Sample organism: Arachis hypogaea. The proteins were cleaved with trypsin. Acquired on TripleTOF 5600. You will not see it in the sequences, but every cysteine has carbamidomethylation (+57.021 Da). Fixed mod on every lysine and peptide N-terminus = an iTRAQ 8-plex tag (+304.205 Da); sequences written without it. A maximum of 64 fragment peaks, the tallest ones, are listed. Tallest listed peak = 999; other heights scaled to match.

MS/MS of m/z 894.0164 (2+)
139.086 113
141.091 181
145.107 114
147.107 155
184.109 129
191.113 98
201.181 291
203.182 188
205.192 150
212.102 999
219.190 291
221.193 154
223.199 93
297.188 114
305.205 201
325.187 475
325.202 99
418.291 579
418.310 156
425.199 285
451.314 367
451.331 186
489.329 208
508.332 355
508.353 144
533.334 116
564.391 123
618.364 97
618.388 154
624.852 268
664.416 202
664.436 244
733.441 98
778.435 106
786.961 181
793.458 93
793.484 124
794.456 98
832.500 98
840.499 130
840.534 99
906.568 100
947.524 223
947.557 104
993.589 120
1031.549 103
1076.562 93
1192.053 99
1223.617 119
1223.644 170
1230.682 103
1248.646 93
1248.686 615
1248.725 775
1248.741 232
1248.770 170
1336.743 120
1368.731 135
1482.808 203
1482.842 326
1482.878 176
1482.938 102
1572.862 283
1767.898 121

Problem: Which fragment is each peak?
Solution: 418.291 [b1]; 451.314 [y1]; 489.329 [b2]; 564.391 [y2]; 618.364 [b3]; 832.500 [b5]; 840.499 [y4]; 947.524 [b6]; 1076.562 [b7-H2O]; 1223.644 [b8]; 1336.743 [b9]

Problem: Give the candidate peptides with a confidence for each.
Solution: LAETLDFEIK
Estimated confidence: confident